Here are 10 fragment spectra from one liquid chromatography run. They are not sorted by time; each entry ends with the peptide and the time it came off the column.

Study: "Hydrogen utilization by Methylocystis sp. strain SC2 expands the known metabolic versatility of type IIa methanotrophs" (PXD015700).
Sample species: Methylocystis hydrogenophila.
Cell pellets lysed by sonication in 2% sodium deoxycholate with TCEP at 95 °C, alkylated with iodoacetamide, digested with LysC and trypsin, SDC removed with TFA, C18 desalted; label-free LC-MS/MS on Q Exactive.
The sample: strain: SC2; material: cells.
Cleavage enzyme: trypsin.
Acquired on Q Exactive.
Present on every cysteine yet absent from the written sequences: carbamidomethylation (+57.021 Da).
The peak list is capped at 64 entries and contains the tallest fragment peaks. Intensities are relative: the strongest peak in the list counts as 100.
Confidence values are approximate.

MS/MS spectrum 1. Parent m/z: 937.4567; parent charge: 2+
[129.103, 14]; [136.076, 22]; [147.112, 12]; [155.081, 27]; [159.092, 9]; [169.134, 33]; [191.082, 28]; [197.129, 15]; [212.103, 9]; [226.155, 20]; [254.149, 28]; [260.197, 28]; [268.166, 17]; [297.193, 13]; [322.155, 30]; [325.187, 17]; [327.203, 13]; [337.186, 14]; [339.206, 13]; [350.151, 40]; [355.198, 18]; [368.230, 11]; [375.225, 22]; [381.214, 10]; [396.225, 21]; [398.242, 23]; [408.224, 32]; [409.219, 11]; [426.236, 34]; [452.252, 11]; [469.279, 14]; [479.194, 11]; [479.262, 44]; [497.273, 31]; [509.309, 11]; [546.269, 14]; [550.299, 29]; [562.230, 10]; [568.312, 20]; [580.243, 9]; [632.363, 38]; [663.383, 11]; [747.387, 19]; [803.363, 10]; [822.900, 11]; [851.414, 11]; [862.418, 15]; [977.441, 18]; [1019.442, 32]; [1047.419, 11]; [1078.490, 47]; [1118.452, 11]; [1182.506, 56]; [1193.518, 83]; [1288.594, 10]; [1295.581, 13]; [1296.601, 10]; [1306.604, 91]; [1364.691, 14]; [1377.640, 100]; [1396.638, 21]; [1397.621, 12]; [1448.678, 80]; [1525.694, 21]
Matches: {"ATGPVAALDTDDDGTVDLK": "99%"}
Ion assignments:
  1377.64 y13+
  1306.60 y12+
  1193.52 y11+
  1448.68 y14+
  1078.49 y10+
  479.26 b6-H2O+
  632.36 y6+
  426.24 b5+
  169.13 internal PV-CO
  408.22 b5-H2O+
  497.27 b6+
  550.30 b7-H2O+
  254.15 internal GPV
  260.20 y2+
  155.08 b2-H2O+
  398.24 a5+
  375.23 y3+
  568.31 b7+
  747.39 y7+
  977.44 y9+
  355.20 internal TGPV
  325.19 internal GPVA
  268.17 internal PVA
  197.13 internal PV
  862.42 y8+
  469.28 a6+
  129.10 y1-H2O+
  339.21 internal PVAA
  147.11 y1+
  663.38 b8-H2O+
  822.90 y16++
  851.41 y17++
  1288.59 y12-H2O+
  212.10 b3-H2O+
Elution time: 66.7 minutes

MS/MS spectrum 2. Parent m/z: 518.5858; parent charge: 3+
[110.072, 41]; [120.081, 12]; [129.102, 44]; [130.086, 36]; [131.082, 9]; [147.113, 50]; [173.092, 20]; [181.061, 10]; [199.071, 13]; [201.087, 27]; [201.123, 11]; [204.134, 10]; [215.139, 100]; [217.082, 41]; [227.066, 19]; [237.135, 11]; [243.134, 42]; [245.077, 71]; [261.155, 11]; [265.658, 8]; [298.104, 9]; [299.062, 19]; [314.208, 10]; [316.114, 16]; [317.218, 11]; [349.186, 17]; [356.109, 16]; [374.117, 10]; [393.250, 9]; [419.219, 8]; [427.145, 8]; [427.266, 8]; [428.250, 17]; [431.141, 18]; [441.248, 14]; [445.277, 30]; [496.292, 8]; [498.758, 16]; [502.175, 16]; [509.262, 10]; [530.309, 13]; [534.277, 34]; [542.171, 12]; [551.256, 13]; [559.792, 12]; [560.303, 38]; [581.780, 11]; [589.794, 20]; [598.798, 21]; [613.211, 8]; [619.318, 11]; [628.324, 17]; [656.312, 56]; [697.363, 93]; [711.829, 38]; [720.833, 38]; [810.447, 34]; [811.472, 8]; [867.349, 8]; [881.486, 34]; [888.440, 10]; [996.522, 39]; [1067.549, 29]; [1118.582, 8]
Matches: {"IEDEADAIHDQGLK": "85%", "IEDEADALHDQGLK": "15%"}
Ion assignments (best match):
  215.14 a2+
  697.36 y6+
  245.08 internal ED
  656.31 y12++
  147.11 y1+
  129.10 y1-H2O+
  243.13 b2+
  110.07 immonium H
  217.08 internal ED-CO
  560.30 y5+
  720.83 y13++
  711.83 y13-H2O++
  130.09 y1-NH3+
  881.49 y8+
  810.45 y7+
  534.28 y10++
  445.28 y4+
  1067.55 y10+
  201.09 internal EA
  598.80 y11++
  589.79 y11-H2O++
  173.09 internal EA-CO
  227.07 internal ED-H2O
  431.14 internal DEAD
  428.25 y4-NH3+
  349.19 y6++
  316.11 internal DEA
  356.11 internal EDE-H2O
  498.76 y9++
  441.25 y8++
  317.22 y3+
  374.12 internal EDE
  298.10 internal DEA-H2O
  427.27 y4-H2O+
Elution time: 37.6 minutes

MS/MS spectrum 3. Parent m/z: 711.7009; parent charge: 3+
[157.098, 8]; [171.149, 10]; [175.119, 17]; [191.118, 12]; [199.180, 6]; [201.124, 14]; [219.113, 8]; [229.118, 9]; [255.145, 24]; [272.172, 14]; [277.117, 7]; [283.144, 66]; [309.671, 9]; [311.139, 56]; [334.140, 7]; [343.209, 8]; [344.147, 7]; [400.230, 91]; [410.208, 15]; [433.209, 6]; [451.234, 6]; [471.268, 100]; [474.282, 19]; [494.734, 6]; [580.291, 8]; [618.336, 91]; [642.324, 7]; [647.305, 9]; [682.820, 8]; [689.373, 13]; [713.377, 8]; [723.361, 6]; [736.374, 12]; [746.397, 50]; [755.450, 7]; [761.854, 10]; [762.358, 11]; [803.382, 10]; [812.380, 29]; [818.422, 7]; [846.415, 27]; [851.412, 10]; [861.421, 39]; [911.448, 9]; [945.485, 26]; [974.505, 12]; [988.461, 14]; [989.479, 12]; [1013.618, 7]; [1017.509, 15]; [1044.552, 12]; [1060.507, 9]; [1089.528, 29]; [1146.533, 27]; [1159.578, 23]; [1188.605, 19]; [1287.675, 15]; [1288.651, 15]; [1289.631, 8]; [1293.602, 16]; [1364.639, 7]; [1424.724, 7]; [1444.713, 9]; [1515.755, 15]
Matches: {"VGFEYLHVVDLDGAFAGAPR": "90%"}
Ion assignments:
  471.27 y5+
  400.23 y4+
  618.34 y6+
  746.40 y8+
  861.42 y9+
  1089.53 y11+
  846.42 b7+
  945.49 b8+
  255.15 y2-NH3+
  1159.58 b10+
  1188.61 y12+
  175.12 y1+
  1515.76 b14+
  1017.51 y19++
  1287.68 y13+
  272.17 y2+
  201.12 internal DL-CO
  689.37 y7+
  1044.55 b9+
  191.12 internal AF-CO
  974.51 y10+
  229.12 internal DL
  309.67 y6++
  1444.71 b13+
  580.29 b10++
  343.21 y3+
  219.11 internal AF
  157.10 b2+
  818.42 a7+
  334.14 internal GFE
  1424.72 y14+
  277.12 internal FE
  344.15 internal DLD
  451.23 internal HVVD
  433.21 b4+
Elution time: 99.0 minutes

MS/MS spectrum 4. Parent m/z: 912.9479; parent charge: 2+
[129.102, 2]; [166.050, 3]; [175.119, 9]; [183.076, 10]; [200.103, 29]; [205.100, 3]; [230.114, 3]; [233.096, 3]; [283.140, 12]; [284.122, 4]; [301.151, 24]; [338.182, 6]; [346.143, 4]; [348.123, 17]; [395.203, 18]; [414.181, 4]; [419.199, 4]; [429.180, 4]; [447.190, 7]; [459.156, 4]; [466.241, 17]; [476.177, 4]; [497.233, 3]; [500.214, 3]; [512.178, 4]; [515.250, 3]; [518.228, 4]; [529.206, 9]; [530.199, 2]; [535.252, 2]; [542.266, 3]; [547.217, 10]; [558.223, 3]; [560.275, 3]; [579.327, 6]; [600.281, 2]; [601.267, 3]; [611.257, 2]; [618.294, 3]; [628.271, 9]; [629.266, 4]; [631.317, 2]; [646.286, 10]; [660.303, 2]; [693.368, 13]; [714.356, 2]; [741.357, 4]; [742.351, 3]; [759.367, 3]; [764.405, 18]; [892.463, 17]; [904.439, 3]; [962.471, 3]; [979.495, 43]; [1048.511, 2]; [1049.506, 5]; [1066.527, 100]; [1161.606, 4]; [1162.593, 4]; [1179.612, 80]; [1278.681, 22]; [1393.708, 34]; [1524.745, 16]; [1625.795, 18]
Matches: {"AQTMDVLSSQANLAGYR": "99%"}
Ion assignments:
  1066.53 y10+
  1179.61 y11+
  979.50 y9+
  1393.71 y13+
  200.10 b2+
  301.15 b3+
  1278.68 y12+
  395.20 y3+
  1625.80 y15+
  764.41 y7+
  348.12 internal TMD
  892.46 y8+
  466.24 y4+
  1524.75 y14+
  693.37 y6+
  283.14 b3-H2O+
  183.08 b2-NH3+
  547.22 b5+
  646.29 b6+
  628.27 b6-H2O+
  175.12 y1+
  529.21 b5-H2O+
  447.19 internal TMDV
  579.33 y5+
  338.18 y2+
  1049.51 y10-NH3+
  1162.59 y11-NH3+
  741.36 b7-H2O+
  284.12 b3-NH3+
  414.18 b4-H2O+
  346.14 internal MDV
  629.27 b6-NH3+
  476.18 internal QTMD
  1161.61 y11-H2O+
  205.10 internal TM-CO
  759.37 b7+
  618.29 a6+
  230.11 internal QT
  233.10 internal TM
  904.44 parent-NH3++
  962.47 y9-NH3+
  742.35 b7-NH3+
  1048.51 y10-H2O+
Elution time: 68.9 minutes

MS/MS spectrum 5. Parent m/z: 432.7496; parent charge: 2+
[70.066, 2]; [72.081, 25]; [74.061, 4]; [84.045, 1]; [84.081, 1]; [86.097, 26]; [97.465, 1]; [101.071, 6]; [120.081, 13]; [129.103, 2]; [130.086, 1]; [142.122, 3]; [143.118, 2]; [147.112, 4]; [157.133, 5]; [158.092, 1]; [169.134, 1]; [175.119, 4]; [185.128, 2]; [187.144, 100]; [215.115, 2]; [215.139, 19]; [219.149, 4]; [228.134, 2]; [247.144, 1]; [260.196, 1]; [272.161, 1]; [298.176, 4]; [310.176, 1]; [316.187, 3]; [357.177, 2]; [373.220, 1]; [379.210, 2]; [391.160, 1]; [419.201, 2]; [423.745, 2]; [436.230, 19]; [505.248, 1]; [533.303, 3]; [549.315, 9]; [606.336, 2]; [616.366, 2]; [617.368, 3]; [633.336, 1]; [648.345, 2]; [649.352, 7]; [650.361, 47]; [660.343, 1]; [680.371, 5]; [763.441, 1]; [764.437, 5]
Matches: {"TITIGFGR": "99%"}
Ion assignments:
  187.14 a2+
  650.36 y6+
  86.10 immonium L/I
  436.23 y4+
  215.14 b2+
  120.08 immonium F
  549.32 y5+
  74.06 a1+
  298.18 b3-H2O+
  175.12 y1+
  316.19 b3+
  215.12 y2-NH3+
  419.20 y4-NH3+
  379.21 y3+
  423.75 parent-H2O++
  272.16 internal TIG
  158.09 y1-NH3+
  633.34 y6-NH3+
  763.44 y7+
  373.22 y7-H2O++
Elution time: 59.0 minutes

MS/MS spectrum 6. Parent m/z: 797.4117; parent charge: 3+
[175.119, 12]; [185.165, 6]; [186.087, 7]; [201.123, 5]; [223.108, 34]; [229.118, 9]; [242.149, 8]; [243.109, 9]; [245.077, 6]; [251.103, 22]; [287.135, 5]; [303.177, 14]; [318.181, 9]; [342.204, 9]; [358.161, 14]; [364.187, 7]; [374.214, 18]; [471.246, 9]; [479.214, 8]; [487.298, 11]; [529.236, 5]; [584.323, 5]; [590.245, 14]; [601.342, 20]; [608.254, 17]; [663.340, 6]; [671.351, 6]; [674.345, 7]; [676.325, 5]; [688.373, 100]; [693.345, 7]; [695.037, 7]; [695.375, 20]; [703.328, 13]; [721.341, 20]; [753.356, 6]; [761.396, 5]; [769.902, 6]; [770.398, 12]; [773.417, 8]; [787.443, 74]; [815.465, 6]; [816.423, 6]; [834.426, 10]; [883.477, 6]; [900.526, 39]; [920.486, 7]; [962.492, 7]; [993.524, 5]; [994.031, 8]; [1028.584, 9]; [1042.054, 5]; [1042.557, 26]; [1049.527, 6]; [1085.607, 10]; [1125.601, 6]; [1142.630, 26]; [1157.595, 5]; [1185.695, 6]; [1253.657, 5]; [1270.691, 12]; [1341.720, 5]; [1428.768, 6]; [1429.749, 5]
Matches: {"SYLDEILQSAQGGQLVSNLAQR": "99%"}
Ion assignments:
  688.37 y6+
  787.44 y7+
  900.53 y8+
  223.11 a2+
  1142.63 y11+
  251.10 b2+
  601.34 y5+
  721.34 b6+
  374.21 y3+
  608.25 b5+
  303.18 y2+
  358.16 internal LDE
  590.25 b5-H2O+
  703.33 b6-H2O+
  1270.69 y12+
  175.12 y1+
  770.40 y15-NH3++
  487.30 y4+
  1085.61 y10+
  834.43 b7+
  1028.58 y9+
  243.11 internal QGG
  229.12 internal LD
  471.25 internal LDEI
  242.15 internal LQ
  479.21 b4+
  962.49 b8+
  693.35 a6+
  186.09 internal QG
  364.19 b3+
  245.08 internal DE
  1428.77 y14+
  1125.60 y11-NH3+
  883.48 y17-NH3++
  769.90 y15-H2O++
  671.35 y6-NH3+
  1253.66 y12-NH3+
  1341.72 y13+
  287.14 internal QSA
  201.12 internal LD-CO
Elution time: 109.5 minutes

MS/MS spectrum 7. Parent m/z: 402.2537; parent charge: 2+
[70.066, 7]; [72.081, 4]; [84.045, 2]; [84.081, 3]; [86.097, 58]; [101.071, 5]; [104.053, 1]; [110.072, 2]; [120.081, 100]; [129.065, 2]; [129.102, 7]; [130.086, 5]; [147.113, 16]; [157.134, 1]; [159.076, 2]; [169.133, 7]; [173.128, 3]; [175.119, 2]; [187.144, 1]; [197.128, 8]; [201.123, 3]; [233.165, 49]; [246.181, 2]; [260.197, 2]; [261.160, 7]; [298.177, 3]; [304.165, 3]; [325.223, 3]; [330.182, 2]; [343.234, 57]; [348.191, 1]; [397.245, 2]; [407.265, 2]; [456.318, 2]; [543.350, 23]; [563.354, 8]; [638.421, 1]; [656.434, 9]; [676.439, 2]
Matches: {"FLSIPVK": "99%"}
Ion assignments:
  120.08 immonium F
  86.10 immonium L/I
  343.23 y3+
  233.17 a2+
  543.35 y5+
  147.11 y1+
  656.43 y6+
  197.13 internal PV
  70.07 immonium P
  261.16 b2+
  129.10 y1-H2O+
  169.13 internal PV-CO
  130.09 y1-NH3+
  72.08 immonium V
  201.12 internal LS
  84.08 immonium K-NH3
  173.13 internal LS-CO
  298.18 internal SIP
  325.22 y3-H2O+
  246.18 y2+
  330.18 b3-H2O+
  456.32 y4+
  397.25 internal SIPV
  638.42 y6-H2O+
  348.19 b3+
Elution time: 65.4 minutes

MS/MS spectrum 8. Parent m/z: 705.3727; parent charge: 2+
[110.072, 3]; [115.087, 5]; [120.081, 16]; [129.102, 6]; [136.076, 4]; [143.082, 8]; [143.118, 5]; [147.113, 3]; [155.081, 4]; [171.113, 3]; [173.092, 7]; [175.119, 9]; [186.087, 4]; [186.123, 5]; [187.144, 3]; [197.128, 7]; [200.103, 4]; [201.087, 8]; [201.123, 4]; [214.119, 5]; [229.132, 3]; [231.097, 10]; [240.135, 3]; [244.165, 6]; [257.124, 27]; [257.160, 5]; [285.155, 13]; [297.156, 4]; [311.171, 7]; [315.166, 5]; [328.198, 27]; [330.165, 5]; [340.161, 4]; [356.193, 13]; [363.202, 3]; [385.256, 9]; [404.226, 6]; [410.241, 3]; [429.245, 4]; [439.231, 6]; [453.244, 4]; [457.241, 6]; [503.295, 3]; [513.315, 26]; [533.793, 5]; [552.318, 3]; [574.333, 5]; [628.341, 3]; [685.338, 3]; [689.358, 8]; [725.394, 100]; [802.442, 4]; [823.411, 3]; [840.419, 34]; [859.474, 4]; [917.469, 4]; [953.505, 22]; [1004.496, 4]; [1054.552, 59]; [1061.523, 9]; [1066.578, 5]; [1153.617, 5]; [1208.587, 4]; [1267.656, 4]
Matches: {"AAGGVTLDPDGAPLR": "99%"}
Ion assignments:
  725.39 y7+
  1054.55 y10+
  840.42 y8+
  257.12 b4+
  328.20 a5+
  513.32 y5+
  953.51 y9+
  285.16 internal AGGV
  356.19 b5+
  175.12 y1+
  385.26 y3+
  143.08 b2+
  457.24 b6+
  439.23 b6-H2O+
  330.17 internal TLD
  115.09 a2+
  315.17 internal GGVT
  214.12 internal GGV
  1153.62 y11+
  1267.66 y13+
  201.12 internal VT
  200.10 b3+
  429.25 a6+
  186.09 internal AGG
  552.32 b7-H2O+
  628.34 y6+
  363.20 y7++
Elution time: 58.2 minutes

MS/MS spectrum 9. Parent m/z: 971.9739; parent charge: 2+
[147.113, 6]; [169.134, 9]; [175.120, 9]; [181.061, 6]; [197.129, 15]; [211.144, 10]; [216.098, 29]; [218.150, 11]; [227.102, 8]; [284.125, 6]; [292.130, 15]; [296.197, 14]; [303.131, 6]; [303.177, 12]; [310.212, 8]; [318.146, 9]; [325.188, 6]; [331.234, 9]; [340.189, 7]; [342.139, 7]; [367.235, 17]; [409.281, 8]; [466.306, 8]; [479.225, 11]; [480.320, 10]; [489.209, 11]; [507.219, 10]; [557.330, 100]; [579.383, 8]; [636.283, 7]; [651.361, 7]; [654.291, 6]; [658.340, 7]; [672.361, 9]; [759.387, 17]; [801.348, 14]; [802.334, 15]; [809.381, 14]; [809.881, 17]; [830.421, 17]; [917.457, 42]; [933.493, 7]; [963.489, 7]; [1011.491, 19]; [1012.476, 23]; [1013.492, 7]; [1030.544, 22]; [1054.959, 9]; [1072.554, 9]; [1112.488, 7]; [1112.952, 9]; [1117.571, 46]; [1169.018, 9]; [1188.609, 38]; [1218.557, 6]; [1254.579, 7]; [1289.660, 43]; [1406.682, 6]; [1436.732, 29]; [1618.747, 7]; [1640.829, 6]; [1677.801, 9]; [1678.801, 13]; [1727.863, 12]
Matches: {"SQSGFFTASLSASDPEIAK": "99%"}
Ion assignments:
  557.33 y5+
  1117.57 y11+
  1289.66 y13+
  917.46 y9+
  1188.61 y12+
  216.10 b2+
  1436.73 y14+
  1030.54 y10+
  830.42 y8+
  759.39 y7+
  292.13 internal SGF
  1727.86 y17+
  218.15 y2+
  489.21 b5-H2O+
  479.23 a5+
  507.22 b5+
  331.23 y3+
  672.36 y6+
  227.10 internal PE
  342.14 b4-H2O+
  636.28 b6-H2O+
  1254.58 b13-NH3+
  340.19 internal PEI
  303.13 b3+
  1640.83 y16+
  654.29 b6+
  147.11 y1+
Elution time: 79.5 minutes

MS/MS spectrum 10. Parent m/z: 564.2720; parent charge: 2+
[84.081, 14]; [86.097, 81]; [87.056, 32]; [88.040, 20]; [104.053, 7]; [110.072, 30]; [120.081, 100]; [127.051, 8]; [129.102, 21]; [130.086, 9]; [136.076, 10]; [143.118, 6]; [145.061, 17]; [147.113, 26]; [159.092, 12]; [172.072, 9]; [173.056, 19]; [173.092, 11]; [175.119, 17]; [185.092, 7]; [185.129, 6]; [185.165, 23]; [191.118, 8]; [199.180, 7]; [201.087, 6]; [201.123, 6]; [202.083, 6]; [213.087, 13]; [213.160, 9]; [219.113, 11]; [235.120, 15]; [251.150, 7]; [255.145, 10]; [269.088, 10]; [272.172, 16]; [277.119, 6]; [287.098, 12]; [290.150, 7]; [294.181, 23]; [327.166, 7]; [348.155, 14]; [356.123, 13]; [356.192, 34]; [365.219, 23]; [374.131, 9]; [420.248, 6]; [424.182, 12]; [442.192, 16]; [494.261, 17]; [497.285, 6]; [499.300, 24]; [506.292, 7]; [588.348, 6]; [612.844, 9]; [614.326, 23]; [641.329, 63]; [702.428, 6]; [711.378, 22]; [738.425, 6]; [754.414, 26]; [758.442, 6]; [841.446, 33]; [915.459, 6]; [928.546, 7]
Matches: {"DGNSLFEAFK": "99%"}
Ion assignments:
  120.08 immonium F
  86.10 immonium L/I
  641.33 y5+
  841.45 y7+
  87.06 immonium N
  754.41 y6+
  147.11 y1+
  294.18 y2+
  365.22 y3+
  129.10 y1-H2O+
  88.04 a1+
  173.06 b2+
  494.26 y4+
  145.06 a2+
  348.16 internal FEA
  84.08 immonium K-NH3
  356.12 b4-H2O+
  287.10 b3+
  219.11 internal AF
  173.09 internal EA-CO
  269.09 b3-H2O+
  130.09 y1-NH3+
  374.13 b4+
  172.07 internal GN
  191.12 internal AF-CO
  277.12 internal FE
  202.08 internal NS
  201.09 internal EA
  201.12 internal SL
Elution time: 79.4 minutes